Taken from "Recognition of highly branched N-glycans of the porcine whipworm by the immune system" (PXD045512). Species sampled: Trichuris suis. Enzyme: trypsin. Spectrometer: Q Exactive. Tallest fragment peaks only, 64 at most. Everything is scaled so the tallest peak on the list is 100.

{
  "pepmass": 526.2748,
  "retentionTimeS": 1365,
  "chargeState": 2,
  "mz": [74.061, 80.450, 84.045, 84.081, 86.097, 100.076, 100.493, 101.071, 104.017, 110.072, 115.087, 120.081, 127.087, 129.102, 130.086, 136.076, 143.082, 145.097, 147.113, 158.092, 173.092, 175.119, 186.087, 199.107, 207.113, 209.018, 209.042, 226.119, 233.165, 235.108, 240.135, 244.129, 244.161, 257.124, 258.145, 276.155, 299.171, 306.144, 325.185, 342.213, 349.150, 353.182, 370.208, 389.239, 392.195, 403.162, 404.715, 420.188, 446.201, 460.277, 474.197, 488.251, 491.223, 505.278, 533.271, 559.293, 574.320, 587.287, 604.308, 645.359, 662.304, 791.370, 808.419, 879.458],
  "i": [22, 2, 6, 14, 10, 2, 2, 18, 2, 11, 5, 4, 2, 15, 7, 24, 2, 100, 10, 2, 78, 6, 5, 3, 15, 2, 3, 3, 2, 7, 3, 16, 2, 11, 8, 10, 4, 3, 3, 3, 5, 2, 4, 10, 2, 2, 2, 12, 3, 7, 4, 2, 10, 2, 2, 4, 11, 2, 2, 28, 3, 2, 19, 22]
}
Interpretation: TAAYANAIEK
ID confidence: confident
Molecular formula: C46H74N12O16; Share of listed intensity explained: 81%; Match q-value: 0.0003; Measured neutral mass: 1050.535 Da; Order not fixed by the main ion series: T1-A2
Fragment ions:
m/z 145.10: a2
m/z 173.09: b2
m/z 645.36: y6
m/z 136.08: imm. Y
m/z 879.46: y8
m/z 74.06: a1
m/z 808.42: y7
m/z 244.13: b3
m/z 207.11: internal AY-CO
m/z 129.10: y1-H2O
m/z 84.08: imm. K-NH3
m/z 420.19: internal AYAN
m/z 257.12: internal ANA
m/z 574.32: y5
m/z 86.10: imm. L/I
m/z 276.16: y2
m/z 389.24: y3
m/z 147.11: y1
m/z 258.15: y2-H2O
m/z 235.11: internal AY
m/z 460.28: y4
m/z 130.09: y1-NH3
m/z 84.05: imm. E-H2O
m/z 186.09: internal AN
m/z 349.15: internal YAN
m/z 115.09: internal AA-CO
m/z 370.21: internal ANAI
m/z 299.17: internal NAI
m/z 306.14: internal AAY
m/z 226.12: b3-H2O
m/z 143.08: internal AA
m/z 158.09: internal AN-CO
m/z 404.72: y7(2+)